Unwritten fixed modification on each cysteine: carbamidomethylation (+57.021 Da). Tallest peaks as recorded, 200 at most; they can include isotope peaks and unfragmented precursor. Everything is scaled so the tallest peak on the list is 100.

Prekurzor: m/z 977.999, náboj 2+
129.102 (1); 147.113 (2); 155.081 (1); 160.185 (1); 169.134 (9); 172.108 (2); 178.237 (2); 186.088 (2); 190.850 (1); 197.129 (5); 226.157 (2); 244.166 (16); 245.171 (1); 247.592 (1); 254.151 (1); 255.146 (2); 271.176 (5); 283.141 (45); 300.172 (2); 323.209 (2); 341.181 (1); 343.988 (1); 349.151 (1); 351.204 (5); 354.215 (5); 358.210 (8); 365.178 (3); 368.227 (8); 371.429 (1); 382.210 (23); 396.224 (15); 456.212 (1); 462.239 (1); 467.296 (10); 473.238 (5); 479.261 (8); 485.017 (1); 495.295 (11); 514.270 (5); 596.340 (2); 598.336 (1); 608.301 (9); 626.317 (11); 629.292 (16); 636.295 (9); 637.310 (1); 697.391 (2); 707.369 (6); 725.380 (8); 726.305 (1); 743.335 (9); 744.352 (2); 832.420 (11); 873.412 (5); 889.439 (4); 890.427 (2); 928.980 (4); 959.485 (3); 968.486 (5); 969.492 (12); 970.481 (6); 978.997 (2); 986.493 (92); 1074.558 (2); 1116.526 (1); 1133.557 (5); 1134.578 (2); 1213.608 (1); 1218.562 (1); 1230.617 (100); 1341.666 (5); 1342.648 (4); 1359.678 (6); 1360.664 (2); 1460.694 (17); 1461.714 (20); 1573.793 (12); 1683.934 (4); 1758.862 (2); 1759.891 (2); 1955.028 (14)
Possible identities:
1. VPGQITEPFPGPVYDNPK: 99%
Molecular formula: C91H135N21O27 | Monoisotopic mass: 1953.9836 Da | Intensity explained: 79% | Observed mass: 1953.983 Da
Interpreted peaks: {"129.102": "y1-H2O", "147.113": "y1", "155.081": "int(PG)", "169.134": "a2", "186.088": "int(GQ)", "197.129": "b2", "226.157": "a3", "244.166": "y2", "245.171": "y2+i", "254.151": "b3", "283.141": "int(PGQ)", "341.181": "y3-NH3", "351.204": "int(PGPV)", "354.215": "a4", "358.210": "y3", "365.178": "b4-NH3", "382.210": "b4", "396.224": "int(PGQI)", "456.212": "y4-NH3", "467.296": "a5", "473.238": "y4", "495.295": "b5", "514.270": "int(PGPVY)", "596.340": "b6", "626.317": "int(PGQITE)", "629.292": "int(PGPVYD)", "636.295": "y5", "697.391": "a7", "707.369": "b7-H2O", "725.380": "b7", "832.420": "y7", "889.439": "y8", "968.486": "y9-H2O", "969.492": "b9", "986.493": "y9", "1116.526": "y10-NH3", "1133.557": "y10", "1213.608": "y11-NH3", "1230.617": "y11", "1341.666": "y12-H2O", "1342.648": "y12-NH3", "1359.678": "y12", "1460.694": "y13", "1573.793": "y14", "1758.862": "y16"}

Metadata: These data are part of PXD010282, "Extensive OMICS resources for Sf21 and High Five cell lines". Species in the dataset: Spodoptera frugiperda and Trichoplusia ni. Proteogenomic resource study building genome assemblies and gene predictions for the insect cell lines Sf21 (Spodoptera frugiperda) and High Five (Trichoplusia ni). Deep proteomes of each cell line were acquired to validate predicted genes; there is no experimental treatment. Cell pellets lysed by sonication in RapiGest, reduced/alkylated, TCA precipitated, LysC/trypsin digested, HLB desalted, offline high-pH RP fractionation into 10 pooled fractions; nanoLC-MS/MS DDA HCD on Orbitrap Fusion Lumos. Sample conditions: strain: High Five; material: cells; extract: tryptic peptides, high pH reversed-phase prefractionated; method: MaxQuant Andromeda peak list, HCD FTMS. Digestion: trypsin. Fragments with a clear isotope pattern were recalculated as singly charged ions.